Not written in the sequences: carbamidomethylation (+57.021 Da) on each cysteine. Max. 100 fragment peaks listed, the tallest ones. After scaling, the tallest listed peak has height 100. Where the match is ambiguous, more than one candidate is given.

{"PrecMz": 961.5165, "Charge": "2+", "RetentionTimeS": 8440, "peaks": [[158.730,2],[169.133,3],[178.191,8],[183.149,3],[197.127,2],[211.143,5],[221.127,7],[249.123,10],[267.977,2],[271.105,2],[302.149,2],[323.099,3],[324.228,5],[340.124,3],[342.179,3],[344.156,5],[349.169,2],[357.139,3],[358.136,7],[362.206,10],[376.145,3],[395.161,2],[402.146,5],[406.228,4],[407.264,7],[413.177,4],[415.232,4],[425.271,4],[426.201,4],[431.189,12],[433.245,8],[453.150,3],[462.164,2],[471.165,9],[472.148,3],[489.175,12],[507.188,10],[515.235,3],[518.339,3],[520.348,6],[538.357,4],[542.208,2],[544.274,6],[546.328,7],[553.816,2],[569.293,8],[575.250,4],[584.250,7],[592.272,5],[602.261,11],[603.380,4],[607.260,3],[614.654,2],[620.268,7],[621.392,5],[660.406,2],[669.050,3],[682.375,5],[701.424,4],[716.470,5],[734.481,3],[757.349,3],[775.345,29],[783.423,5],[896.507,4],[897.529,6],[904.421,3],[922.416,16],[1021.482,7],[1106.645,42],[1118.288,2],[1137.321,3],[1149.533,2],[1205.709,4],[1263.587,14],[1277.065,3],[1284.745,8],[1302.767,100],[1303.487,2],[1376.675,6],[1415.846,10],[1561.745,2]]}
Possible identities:
1) SSGSGMLPVPLLTIYSATK - firm, 99%
Modifications: none | Molecular formula: C86H144N20O27S | Calculated monoisotopic mass: 1921.0231 Da | Explained intensity: 51% | Bond coverage: 10 of 18 | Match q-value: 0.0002 | Source protein: Very-long-chain 3-oxoacyl-CoA reductase (HSD17B12, Q53GQ0) | Neutral mass: 1921.018 Da | Residues the ladder does not order: S1-G5, P10-L11, S16-K19
Ion assignments:
* 406.228 = y4
* 569.293 = y5
* 682.375 = y6
* 783.423 = y7
* 896.507 = y8
* 1106.645 = y10
* 1205.709 = y11
* 1302.767 = y12
* 1415.846 = y13
* 376.145 = b5
* 507.188 = b6
* 620.268 = b7
* 1284.745 = y12-H2O
* 358.136 = b5-H2O
* 489.175 = b6-H2O
* 602.261 = b7-H2O
* 592.272 = a7
* 169.133 = int. PV-CO
* 183.149 = int. LP-CO
* 197.127 = int. PV
* 211.143 = int. LP
* 324.228 = int. PLL
* 407.264 = int. LPVP
* 520.348 = int. PVPLL
* 538.357 = int. PLLTI
* 621.392 = int. PVPLLT
* 701.424 = int. PLLTIY

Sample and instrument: The material is from Homo sapiens. The peptides result from digestion with trypsin. Data were collected on Orbitrap Fusion Lumos.